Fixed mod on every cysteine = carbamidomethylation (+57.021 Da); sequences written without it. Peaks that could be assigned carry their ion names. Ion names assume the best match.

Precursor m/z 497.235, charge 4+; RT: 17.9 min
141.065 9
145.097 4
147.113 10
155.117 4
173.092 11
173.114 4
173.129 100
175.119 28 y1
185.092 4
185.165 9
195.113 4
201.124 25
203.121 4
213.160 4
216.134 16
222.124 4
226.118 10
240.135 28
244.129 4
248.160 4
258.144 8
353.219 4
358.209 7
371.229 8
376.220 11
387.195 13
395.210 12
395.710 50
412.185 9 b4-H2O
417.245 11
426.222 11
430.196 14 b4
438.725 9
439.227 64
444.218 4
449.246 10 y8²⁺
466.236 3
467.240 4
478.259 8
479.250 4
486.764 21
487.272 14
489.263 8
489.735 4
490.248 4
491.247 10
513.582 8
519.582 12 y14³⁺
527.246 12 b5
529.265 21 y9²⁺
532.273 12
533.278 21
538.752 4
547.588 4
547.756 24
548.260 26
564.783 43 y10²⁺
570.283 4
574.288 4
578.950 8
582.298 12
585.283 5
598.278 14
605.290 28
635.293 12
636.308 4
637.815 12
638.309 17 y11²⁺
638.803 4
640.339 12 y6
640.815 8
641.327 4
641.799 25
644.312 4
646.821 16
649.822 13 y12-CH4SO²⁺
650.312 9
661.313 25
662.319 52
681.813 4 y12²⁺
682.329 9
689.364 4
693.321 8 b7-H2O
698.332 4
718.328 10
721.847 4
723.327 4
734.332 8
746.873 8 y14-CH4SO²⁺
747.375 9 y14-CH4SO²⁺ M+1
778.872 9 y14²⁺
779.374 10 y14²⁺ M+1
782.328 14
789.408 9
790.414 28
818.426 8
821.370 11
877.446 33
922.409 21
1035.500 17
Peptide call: ADKDPPSM[Oxidation]ACTRPPSSPR (0.99)
Elemental formula: C80H132N26O29S2
Share of listed intensity explained: 18%
Cleavages seen: 9 of 17
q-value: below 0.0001
Neutral mass: 1984.911 Da

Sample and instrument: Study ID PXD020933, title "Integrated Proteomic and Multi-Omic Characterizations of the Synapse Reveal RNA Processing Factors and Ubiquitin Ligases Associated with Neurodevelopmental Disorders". Species listed for the study: Homo sapiens and Mus musculus. Conditions of this sample: strain: hiPSC-derived induced neurons; material: induced neurons; time: 3 weeks; extract: postsynaptic density fraction. Digest: trypsin. Spectra from Q Exactive, fragmentation method HCD.